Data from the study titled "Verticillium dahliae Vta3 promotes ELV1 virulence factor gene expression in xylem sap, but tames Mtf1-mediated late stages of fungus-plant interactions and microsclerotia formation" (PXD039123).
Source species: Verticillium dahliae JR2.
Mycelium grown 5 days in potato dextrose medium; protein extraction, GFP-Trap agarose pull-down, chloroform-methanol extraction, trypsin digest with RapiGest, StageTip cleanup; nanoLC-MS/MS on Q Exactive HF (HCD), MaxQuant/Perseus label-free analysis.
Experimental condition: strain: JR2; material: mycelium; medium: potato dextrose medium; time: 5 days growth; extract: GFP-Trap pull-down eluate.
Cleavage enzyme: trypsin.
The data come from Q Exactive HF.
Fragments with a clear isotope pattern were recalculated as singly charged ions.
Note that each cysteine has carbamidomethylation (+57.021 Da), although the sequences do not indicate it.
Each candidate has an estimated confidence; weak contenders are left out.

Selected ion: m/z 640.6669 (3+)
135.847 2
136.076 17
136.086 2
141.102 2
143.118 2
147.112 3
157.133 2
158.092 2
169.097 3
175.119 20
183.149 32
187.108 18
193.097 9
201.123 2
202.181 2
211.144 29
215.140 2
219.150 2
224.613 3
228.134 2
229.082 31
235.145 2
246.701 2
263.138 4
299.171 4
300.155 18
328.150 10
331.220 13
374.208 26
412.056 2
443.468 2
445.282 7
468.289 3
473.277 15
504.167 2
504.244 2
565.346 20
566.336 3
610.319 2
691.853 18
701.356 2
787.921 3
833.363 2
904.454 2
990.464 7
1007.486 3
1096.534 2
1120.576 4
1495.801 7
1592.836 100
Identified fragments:
175.119 y1
331.220 y2
1007.486 y9
504.244 y9^2
1120.576 y10
610.319 y11^2
691.853 y12^2
1495.801 y13
1592.836 y14
229.082 b2
328.150 b3
701.356 b6
158.092 y1-NH3
990.464 y9-NH3
787.921 y14-H2O^2
300.155 a3
183.149 internal-PL-CO
201.123 internal-IS
211.144 internal-PL
235.145 internal-YV-CO
263.138 internal-YV
374.208 internal-PLY
473.277 internal-VPLY
136.076 imm Y
Best hit: (ac)-ADVPLYVISANTSSERR - 0.99
Modified residues: acetylation on the N-terminus | Elemental formula: C82H134N24O29 | Monoisotopic mass: 1918.9749 Da | Mass error: +2.1 ppm | Share of listed intensity explained: 78% | Bond coverage: 9 of 16 | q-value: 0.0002 | Observed mass: 1918.979 Da | Residues whose order the peaks leave open: A1-D2, S9-E15